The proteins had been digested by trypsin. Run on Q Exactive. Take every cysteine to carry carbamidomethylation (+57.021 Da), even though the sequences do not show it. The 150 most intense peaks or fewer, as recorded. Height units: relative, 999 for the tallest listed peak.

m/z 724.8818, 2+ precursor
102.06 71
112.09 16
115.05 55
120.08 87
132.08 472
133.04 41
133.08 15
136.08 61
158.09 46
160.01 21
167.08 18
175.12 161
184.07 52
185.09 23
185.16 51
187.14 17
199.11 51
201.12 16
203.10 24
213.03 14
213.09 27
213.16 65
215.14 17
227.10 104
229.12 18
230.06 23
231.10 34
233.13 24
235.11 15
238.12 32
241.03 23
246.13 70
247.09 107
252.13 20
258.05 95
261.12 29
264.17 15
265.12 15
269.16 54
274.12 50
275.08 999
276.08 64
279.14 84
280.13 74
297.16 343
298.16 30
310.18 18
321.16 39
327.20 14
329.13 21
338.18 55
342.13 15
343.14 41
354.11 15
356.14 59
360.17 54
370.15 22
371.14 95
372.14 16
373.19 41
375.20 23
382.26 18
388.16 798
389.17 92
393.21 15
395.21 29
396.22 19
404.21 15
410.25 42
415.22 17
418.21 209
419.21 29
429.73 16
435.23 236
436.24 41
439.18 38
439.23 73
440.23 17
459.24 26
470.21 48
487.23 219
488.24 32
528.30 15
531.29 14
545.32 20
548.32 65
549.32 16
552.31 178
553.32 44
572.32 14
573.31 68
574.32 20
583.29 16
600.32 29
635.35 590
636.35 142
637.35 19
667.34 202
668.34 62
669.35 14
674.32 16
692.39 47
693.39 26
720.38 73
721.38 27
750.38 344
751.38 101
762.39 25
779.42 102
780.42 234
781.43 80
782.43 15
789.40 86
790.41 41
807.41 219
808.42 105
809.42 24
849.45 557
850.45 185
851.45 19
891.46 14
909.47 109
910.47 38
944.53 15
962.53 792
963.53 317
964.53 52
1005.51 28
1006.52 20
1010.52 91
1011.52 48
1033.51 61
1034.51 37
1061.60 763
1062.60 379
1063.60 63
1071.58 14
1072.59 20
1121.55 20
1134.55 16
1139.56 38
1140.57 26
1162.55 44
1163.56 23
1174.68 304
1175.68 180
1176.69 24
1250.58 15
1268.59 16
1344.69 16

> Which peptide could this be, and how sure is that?
NCIVIVDSLPYR [very strong, 99%]

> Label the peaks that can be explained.
ion	m/z
b2+	275.08
b3+	388.16
y8+	962.53
y9+	1061.60
y5+	635.35
y7+	849.45
y9+ 13C	1062.60
y6+	750.38
y8+ 13C	963.53
y10+	1174.68
y3+	435.23
b4+	487.23
y3-NH3+	418.21
y7+ 13C	850.45
y10+ 13C	1175.68
y1+	175.12
y5+ 13C	636.35
a2+	247.09
y6+ 13C	751.38
b3-NH3+	371.14
b2-NH3+	258.05
b3+ 13C	389.17
internal-CI-CO	246.13
y4+	548.32
internal-IV	213.16
b2+ 13C	276.08
y9+ 13C2	1063.60
immonium Y	136.08
y2+	338.18
a3+	360.17
y8+ 13C2	964.53
internal-IV-CO	185.16
internal-CI	274.12
b4-NH3+	470.21
y1-NH3+	158.09
internal-CIV	373.19
y3+ 13C	436.24
immonium C(cam)	133.04
y2-NH3+	321.16
b4+ 13C	488.24
internal-PY	261.12
y3-NH3+ 13C	419.21
b5+	600.32
a4+	459.24
internal-PY-CO	233.13
y10+ 13C2	1176.69
b3-H2O+	370.15
y5+ 13C2	637.35
y7+ 13C2	851.45
internal-IVDS	415.22
b3-NH3+ 13C	372.14
y4+ 13C	549.32
b5-NH3+	583.29
internal-SL	201.12
immonium R-NH3	112.09
y8-H2O+	944.53
a5+	572.32
y4-NH3+	531.29
Probable second peptide in the scan: RPGVYFSPEETELDLTYR/3 at m/z 724.69, with b4+ 410.25, y3+ 439.23, y4+ 552.31, b5+ 573.31, y5+ 667.34, b6+ 720.38, y6+ 780.42, b7+ 807.41, y7+ 909.47, y8+ 1010.52, b9+ 1033.51, y9+ 1139.56, b10+ 1162.55, y10+ 1268.59